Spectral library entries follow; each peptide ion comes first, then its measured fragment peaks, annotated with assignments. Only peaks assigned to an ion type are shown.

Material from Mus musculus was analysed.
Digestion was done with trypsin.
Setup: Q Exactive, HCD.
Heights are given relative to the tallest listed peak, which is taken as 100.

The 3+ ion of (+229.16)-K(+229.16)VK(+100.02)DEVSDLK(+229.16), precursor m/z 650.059
489.361 <100.0> (y2);
230.171 <91.6> (cleaved tag);
515.322 <86.5> (b4^2+);
376.276 <54.0> (y1);
579.842 <37.6> (b5^2+);
691.420 <36.0> (y4);
730.408 <26.5> (b8^2+);
919.531 <20.5> (y6);
294.218 <16.4> (b1^2+);
604.388 <14.7> (y3);
587.429 <12.1> (b1);
457.808 <11.4> (b3^2+);
790.487 <9.5> (y5);
1034.560 <8.6> (y7);
343.751 <8.5> (b2^2+);
629.377 <7.7> (b6^2+);
901.523 <7.5> (y6-H2O);
1029.634 <7.4> (b4);
644.057 <6.4> (p-H2O^3+)
Assignment confidence: good, 90%

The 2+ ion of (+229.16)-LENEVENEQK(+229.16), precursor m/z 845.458
230.170 <100.0> (cleaved tag);
376.276 <27.8> (y1);
715.382 <27.0> (b4);
343.255 <20.6> (b1);
472.298 <19.7> (b2);
504.335 <15.9> (y2);
315.260 <13.8> (a1);
747.418 <13.2> (y4);
586.341 <10.1> (b3);
814.455 <10.0> (b5);
943.492 <9.3> (b6);
687.387 <9.3> (a4);
836.948 <9.0> (p-NH3^2+);
975.535 <8.3> (y6);
876.463 <7.1> (y5);
487.309 <6.6> (y2-NH3);
444.303 <6.5> (a2);
836.451 <5.0> (p-H2O^2+);
1186.576 <4.9> (b8);
858.451 <4.8> (y5-H2O);
1058.537 <4.6> (b7 isotope);
1347.658 <4.5> (y9);
633.378 <4.4> (y3);
1057.539 <4.4> (b7);
1314.632 <4.4> (b9);
1218.614 <4.0> (y8);
244.093 <2.2> (int. EN);
730.391 <2.0> (y4-NH3);
786.455 <1.9> (a5);
359.249 <1.8> (y1-NH3);
1201.598 <1.8> (y8-NH3);
102.056 <1.6> (imm E);
226.083 <1.5> (int. EN-H2O)
Assignment confidence: firm, 99%

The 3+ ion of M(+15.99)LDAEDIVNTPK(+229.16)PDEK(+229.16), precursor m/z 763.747
233.132 <100.0> (a2);
230.170 <91.3> (cleaved tag);
586.358 <91.0> (y6^2+);
505.319 <72.4> (y2);
717.398 <66.1> (y4);
261.127 <55.3> (b2);
197.129 <47.6> (b2-CH4SO);
376.276 <38.2> (y1);
376.154 <36.5> (b3);
693.903 <31.7> (y8^2+);
312.155 <29.4> (b3-CH4SO);
636.882 <26.4> (y7^2+);
743.438 <22.9> (y9^2+);
1171.710 <18.0> (y6);
316.114 <16.4> (int. DAE);
455.318 <13.9> (int. PK(+229.16));
358.143 <12.8> (b3-H2O);
667.398 <12.7> (int. PK(+229.16)PD);
431.142 <12.3> (int. DAED);
187.071 <12.2> (int. DA);
447.191 <11.6> (b4);
685.393 <10.7> (y8-NH3^2+);
383.193 <10.7> (b4-CH4SO);
800.480 <10.2> (y10^2+ isotope);
245.077 <9.6> (int. ED);
229.119 <9.5> (int. LD);
159.077 <9.3> (int. DA-CO);
201.124 <8.6> (int. LD-CO);
799.982 <8.3> (y10^2+);
487.308 <8.1> (y2-H2O);
857.495 <7.8> (y11^2+);
684.898 <7.1> (y8-H2O^2+);
537.834 <7.0> (y5^2+);
734.929 <6.6> (y9-NH3^2+);
670.407 <6.1> (int. NTPK(+229.16));
201.087 <5.9> (int. AE);
556.366 <5.7> (int. TPK(+229.16))
Assignment confidence: good, 90%

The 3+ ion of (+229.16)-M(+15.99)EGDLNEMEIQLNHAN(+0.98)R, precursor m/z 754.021
175.119 <100.0> (y1);
614.299 <82.3> (b4-CH4SO);
678.297 <64.3> (b4);
230.170 <36.8> (cleaved tag);
361.183 <36.8> (y3);
725.369 <35.0> (y6);
612.285 <32.8> (y5);
104.053 <30.2> (imm M);
853.427 <30.2> (y7);
102.056 <27.7> (imm E);
110.072 <25.5> (imm H);
791.381 <24.7> (b5);
966.515 <24.6> (y8);
970.469 <23.5> (b7-CH4SO);
727.381 <23.4> (b5-CH4SO);
226.082 <22.9> (int. NE-H2O);
498.242 <22.5> (y4);
841.426 <21.1> (b6-CH4SO);
1034.466 <21.0> (b7);
244.093 <19.1> (int. NE);
905.424 <18.6> (b6);
836.402 <16.6> (y7-NH3);
261.090 <14.9> (int. EM);
1095.555 <13.6> (y9);
595.258 <12.6> (y5-NH3);
442.251 <12.5> (b2-CH4SO);
290.146 <11.5> (y2);
377.206 <11.4> (b1);
158.093 <10.6> (y1-NH3);
252.109 <10.2> (int. NH);
506.250 <9.6> (b2);
242.150 <9.4> (int. IQ);
228.135 <9.3> (int. LN);
209.104 <8.2> (int. HA);
233.096 <8.0> (int. EM-CO);
1230.555 <8.0> (b9-CH4SO);
418.705 <7.8> (y7-NH3^2+);
216.098 <7.3> (int. NE-CO)
Assignment confidence: firm, 99%